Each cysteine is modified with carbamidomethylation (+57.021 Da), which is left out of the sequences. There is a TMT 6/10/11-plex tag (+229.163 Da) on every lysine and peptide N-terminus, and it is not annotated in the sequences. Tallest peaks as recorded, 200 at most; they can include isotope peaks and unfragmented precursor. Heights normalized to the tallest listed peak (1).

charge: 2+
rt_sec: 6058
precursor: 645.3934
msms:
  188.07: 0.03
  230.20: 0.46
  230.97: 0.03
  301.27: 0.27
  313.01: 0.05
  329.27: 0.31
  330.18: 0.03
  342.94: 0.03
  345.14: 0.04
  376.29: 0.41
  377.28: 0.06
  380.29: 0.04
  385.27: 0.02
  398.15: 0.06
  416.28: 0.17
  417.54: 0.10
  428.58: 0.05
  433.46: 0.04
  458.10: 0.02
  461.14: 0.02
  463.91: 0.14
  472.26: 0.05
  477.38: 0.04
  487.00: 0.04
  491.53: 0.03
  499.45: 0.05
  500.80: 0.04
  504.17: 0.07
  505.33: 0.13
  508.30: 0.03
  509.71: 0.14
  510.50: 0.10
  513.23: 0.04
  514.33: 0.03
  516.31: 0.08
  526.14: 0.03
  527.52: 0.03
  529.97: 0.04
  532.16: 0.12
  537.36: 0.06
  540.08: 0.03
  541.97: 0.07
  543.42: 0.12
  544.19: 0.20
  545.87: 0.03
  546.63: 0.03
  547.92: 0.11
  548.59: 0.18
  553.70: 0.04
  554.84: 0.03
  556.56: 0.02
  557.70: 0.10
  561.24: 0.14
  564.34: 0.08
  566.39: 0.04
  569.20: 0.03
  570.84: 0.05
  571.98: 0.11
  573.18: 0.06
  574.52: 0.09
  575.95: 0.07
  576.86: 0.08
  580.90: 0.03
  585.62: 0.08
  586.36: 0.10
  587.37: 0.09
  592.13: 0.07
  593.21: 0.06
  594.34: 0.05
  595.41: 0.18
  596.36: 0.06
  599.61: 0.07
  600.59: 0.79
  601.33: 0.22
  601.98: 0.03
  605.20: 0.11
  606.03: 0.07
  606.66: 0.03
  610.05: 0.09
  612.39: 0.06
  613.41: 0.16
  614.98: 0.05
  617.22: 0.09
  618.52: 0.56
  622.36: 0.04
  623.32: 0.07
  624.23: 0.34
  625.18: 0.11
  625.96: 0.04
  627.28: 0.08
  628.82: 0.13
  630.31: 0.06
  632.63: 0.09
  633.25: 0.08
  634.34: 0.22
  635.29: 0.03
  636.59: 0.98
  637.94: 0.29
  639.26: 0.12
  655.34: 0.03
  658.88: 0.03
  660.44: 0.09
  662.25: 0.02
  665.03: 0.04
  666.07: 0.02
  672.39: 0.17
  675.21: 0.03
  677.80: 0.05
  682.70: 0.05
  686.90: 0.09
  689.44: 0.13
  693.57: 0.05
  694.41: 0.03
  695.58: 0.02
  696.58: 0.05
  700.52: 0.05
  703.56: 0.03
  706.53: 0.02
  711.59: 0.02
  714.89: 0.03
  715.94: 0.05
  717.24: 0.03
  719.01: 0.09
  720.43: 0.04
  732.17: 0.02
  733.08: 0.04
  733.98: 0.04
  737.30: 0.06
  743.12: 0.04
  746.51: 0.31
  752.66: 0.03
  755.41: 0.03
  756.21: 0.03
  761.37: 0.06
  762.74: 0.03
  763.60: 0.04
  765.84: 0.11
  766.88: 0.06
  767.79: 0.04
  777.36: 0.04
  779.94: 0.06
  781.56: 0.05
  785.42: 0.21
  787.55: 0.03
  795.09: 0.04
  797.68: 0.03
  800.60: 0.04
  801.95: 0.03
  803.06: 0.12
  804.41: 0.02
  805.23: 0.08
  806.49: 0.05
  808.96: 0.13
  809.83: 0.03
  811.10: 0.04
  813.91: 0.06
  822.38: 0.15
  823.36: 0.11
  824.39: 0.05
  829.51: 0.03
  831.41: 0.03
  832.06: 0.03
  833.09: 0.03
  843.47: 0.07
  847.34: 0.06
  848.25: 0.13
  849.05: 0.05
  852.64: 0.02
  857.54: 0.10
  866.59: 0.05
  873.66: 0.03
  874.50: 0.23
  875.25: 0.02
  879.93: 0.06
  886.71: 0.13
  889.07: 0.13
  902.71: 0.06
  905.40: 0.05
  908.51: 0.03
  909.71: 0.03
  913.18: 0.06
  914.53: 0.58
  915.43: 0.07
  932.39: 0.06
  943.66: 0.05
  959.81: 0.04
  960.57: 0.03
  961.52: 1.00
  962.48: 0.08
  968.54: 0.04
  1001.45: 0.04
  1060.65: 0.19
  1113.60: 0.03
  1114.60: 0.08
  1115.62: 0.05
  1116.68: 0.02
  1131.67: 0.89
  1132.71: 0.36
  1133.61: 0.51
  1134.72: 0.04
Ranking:
- VSQGALEK: 0.99
Modifications: only the fixed ones; Elemental formula: C51[13C]8H102N12[15N]2O17; Calculated monoisotopic mass: 1288.7756 Da; Intensity explained: 31%; Backbone bonds with an ion: 7 of 7; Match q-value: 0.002; Neutral mass: 1288.772 Da; Order taken from the database: none
Identified fragments: 301.27 a1, 329.27 b1, 376.29 y1, 377.28 y1 13C, 416.28 b2, 505.33 y2, 516.31 a3, 544.19 b3, 601.33 b4, 618.52 y3, 636.59 parent-H2O 2+, 655.34 b5-NH3, 672.39 b5, 689.44 y4, 746.51 y5, 785.42 b6, 857.54 y6-NH3, 874.50 y6, 914.53 b7, 915.43 b7 13C, 961.52 y7, 962.48 y7 13C

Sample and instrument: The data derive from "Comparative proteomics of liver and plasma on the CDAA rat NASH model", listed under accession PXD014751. Species: Rattus norvegicus. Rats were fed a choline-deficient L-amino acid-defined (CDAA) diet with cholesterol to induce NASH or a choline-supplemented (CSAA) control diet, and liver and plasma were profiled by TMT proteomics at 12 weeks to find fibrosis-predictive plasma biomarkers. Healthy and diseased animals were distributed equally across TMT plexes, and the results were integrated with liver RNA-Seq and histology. Experimental condition: strain: Han Wistar (RjHan:WI); time: 12 weeks on diet; diet: CDAA and CSAA animals mixed in one TMT plex. The digestion used trypsin. Fragment spectra were generated by CID and measured on Orbitrap Fusion Lumos. Low-resolution MS/MS; allow 0.5 m/z on fragment masses.